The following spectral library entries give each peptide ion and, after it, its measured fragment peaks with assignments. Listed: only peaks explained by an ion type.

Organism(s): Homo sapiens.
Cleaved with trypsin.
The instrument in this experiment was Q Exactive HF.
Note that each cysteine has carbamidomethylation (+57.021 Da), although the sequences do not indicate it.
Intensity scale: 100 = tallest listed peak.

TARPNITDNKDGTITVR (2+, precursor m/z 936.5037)
112.087 | 4 <R-NH3 immonium>
173.092 | 3 <b2>
175.120 | 51 <y1>
201.125 | 4 <internal TV>
274.189 | 3 <y2>
329.194 | 32 <b3>
358.213 | 4 <y3-NH3>
488.322 | 4 <y4>
646.391 | 95 <y6>
772.418 | 22 <y14 2+>
849.452 | 7 <b16 2+>
869.450 | 67 <b8>
872.492 | 21 <y8-NH3>
927.496 | 42 <parent-H2O 2+>
927.995 | 100 <parent-NH3 2+>
1003.555 | 54 <y9>
1118.580 | 5 <y10>
1209.602 | 5 <b11-NH3>
1219.614 | 5 <y11>
1226.617 | 79 <b11>
1526.789 | 4 <y14-NH3>
1543.804 | 28 <y14>
1669.895 | 7 <a16>
1697.898 | 13 <b16>
Chance of being right: 99%

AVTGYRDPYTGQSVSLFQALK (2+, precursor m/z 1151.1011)
120.081 | 19 <F immonium>
129.103 | 23 <y1-H2O>
136.076 | 21 <Y immonium>
147.113 | 33 <y1>
260.198 | 31 <y2>
331.235 | 33 <y3>
459.293 | 23 <y4>
606.364 | 32 <y5>
689.826 | 23 <b13-H2O 2+>
698.830 | 17 <b13 2+>
739.359 | 18 <b14-H2O 2+>
763.377 | 70 <b7>
782.875 | 36 <b15-H2O 2+>
791.881 | 19 <b15 2+>
806.481 | 27 <y7>
977.467 | 100 <b18-NH3 2+>
1021.509 | 19 <b19 2+>
1023.491 | 26 <b9>
1124.539 | 26 <b10>
1142.097 | 22 <parent-H2O 2+>
1309.622 | 28 <b12>
1467.734 | 22 <a14>
1495.724 | 38 <b14>
1538.824 | 32 <y14>
1582.757 | 22 <b15>
1667.853 | 19 <a16>
1695.845 | 31 <b16>
1842.912 | 31 <b17>
Chance of being right: 99%